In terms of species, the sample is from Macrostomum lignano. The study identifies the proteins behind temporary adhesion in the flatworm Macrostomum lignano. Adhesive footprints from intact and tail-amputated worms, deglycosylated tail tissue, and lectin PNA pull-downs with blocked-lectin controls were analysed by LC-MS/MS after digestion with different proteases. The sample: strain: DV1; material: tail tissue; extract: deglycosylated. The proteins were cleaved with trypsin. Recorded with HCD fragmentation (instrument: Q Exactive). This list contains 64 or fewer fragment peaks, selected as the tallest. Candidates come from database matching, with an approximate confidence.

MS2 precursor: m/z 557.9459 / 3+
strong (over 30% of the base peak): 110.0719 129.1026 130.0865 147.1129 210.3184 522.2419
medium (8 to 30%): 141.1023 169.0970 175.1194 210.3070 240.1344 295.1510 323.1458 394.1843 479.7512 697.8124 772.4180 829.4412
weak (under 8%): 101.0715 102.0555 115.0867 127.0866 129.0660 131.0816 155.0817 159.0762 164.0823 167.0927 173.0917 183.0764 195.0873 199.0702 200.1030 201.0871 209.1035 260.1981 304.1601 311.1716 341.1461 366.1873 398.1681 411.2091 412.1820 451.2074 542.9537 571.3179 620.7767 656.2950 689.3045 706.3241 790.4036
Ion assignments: y_1 +K = 147.1129; y_2 +I = 260.1981; y_7 = 772.4180; y_8 +G = 829.4412; b_2 +AG = 129.0660; b_4 +GH = 323.1458; b_5 +A = 394.1843; b_6 +Q = 522.2419; b_8 +PS = 706.3241; b_13^2 = 620.7767; b_14^2 +A = 656.2950; y_1-H2O = 129.1026; y_1-NH3 = 130.0865; b_8-NH3 = 689.3045; b_15-H2O^2 = 697.8124; a_2 = 101.0715; a_4 = 295.1510; a_5 = 366.1873; GP-CO internal = 127.0866; GP internal = 155.0817; GH-CO internal = 167.0927; AT internal = 173.0917; EA-H2O internal = 183.0764; GH internal = 195.0873; AQ internal = 200.1030; EA internal = 201.0871; HA internal = 209.1035; PNE internal = 341.1461; GPNE internal = 398.1681; PNEA internal = 412.1820; immonium E = 102.0555; immonium H = 110.0719
Sequence: AGGHAQPSHGPNEATIK
P(correct): 0.99
PTMs: none; Chemical formula: C70H110N24O24; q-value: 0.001; Precursor neutral mass: 1670.816 Da; Order not fixed by the main ion series: A1-G2, G3-H4, P7-S8, P11-E13